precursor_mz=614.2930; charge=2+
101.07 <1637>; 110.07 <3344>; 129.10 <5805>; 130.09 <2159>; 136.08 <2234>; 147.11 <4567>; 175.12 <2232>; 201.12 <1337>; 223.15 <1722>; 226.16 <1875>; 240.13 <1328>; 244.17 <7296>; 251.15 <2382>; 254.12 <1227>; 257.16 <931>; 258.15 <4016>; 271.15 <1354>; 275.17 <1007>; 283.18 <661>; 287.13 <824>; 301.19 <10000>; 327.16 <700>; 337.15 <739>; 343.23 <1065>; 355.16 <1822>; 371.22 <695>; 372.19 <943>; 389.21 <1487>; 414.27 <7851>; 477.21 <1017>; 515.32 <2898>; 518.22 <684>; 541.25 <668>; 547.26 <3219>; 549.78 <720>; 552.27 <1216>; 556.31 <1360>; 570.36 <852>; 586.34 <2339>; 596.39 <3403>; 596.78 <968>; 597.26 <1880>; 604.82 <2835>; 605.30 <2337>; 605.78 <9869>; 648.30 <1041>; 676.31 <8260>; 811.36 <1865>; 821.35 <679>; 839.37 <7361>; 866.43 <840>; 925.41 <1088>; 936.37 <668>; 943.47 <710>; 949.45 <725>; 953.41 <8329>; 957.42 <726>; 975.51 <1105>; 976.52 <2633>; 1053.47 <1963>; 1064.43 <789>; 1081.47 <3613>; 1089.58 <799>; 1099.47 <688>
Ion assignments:
- y1, 147.11
- y2, 275.17
- y3, 389.21
- y4, 552.27
- y7, 957.42
- b2, 271.15
- b4, 547.26
- b5, 676.31
- b6, 839.37
- b7, 953.41
- b7(2+), 477.21
- b8, 1081.47
- b8(2+), 541.25
- y1-H2O, 129.10
- y1-NH3, 130.09
- y2-H2O, 257.16
- y2-NH3, 258.15
- y3-NH3, 372.19
- b2-NH3, 254.12
- b6-H2O, 821.35
- b7-NH3, 936.37
- b8-NH3, 1064.43
- a8, 1053.47
- precursor-NH3(2+), 605.78
- imm Q, 101.07
- imm Y, 136.08
Leading candidate: NRFEEYNQK
How sure: almost certain, 99%
Not ruled out: nothing close
Chemical formula: C53H78N16O18 | Precursor error: +2.8 ppm | Bond coverage: 6 of 8 | Protein match: Adenylate kinase (adk, F0REF9) | Organism: Cellulophaga lytica

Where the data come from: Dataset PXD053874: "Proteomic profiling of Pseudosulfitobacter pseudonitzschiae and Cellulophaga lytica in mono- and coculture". The study covers Cellulophaga lytica and Pseudosulfitobacter pseudonitzschiae. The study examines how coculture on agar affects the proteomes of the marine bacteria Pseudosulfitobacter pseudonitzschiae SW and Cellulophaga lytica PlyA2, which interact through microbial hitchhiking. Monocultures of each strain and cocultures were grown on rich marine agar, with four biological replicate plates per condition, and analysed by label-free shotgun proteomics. The sample: material: cells from agar colonies; medium: RMAR agar (1.2% agar). The digesting enzyme was trypsin. Mass spectrometer: Orbitrap Exploris 480. Fragmentation method: HCD.